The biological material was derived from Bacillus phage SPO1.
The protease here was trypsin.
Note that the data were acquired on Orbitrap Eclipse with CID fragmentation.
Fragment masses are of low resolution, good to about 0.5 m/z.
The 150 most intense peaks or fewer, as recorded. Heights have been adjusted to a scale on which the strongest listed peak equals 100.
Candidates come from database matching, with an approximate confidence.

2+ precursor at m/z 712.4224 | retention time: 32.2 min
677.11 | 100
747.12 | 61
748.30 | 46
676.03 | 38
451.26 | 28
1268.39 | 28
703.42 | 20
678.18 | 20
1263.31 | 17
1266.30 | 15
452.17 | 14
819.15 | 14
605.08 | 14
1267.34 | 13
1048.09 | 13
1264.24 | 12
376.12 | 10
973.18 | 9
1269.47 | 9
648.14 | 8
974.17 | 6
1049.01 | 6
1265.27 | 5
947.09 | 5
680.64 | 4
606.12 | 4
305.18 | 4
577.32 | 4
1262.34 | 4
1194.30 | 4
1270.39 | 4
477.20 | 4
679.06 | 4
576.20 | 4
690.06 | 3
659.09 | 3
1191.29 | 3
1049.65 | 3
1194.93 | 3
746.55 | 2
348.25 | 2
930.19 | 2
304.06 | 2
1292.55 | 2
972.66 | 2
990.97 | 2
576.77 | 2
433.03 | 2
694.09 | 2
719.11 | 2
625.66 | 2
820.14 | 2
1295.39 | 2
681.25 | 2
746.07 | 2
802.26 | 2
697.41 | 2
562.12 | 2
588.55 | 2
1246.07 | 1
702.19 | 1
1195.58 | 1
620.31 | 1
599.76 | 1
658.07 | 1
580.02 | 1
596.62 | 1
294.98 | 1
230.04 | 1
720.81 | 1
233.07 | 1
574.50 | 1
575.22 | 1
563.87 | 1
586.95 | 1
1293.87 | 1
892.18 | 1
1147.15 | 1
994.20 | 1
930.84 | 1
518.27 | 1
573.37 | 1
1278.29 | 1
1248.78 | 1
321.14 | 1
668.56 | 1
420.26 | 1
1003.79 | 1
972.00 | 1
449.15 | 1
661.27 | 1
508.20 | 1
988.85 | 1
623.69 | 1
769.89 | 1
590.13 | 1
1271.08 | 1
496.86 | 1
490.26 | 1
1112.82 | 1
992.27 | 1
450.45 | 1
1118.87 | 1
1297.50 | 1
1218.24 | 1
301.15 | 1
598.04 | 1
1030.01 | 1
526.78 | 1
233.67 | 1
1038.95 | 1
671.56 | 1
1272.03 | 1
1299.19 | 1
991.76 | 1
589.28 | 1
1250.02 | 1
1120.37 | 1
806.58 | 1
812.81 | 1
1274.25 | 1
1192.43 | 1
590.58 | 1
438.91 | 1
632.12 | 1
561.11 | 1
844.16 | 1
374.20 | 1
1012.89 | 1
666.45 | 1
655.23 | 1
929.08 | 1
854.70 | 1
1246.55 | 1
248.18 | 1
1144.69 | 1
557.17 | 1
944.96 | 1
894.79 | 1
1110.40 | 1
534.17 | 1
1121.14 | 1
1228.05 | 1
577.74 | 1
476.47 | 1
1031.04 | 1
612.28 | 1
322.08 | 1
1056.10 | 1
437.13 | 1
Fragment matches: 451.26 -> y1 +K[+304.2071] | 677.11 -> y3 +PE | 819.15 -> y5 +AA | 947.09 -> y6 +Q | 376.12 -> b1 +[+304.2071]-A | 477.20 -> b2 +T | 605.08 -> b3 +Q | 676.03 -> b4 +A | 747.12 -> b5 +A | 973.18 -> b7 +PE | 433.03 -> y1-18 | 930.19 -> y6-17 | 648.14 -> a4 | 703.42 -> p-18(2+) | 606.12 -> b3 iso1 | 678.18 -> y3 iso1 | 820.14 -> y5 iso1 | 974.17 -> b7 iso1
Leading candidate: [+304.2071]-ATQAAPEK[+304.2071]
Reliability: 0.99
PTMs: a TMTpro tag on the N-terminus and a TMTpro tag on K8; Molecular formula: C50[13C]14H108N12[15N]4O19; Mass error: -1.8 ppm; Matched intensity: 51%; Bonds covered: 6 of 7; Residues the ladder does not order: P6-E7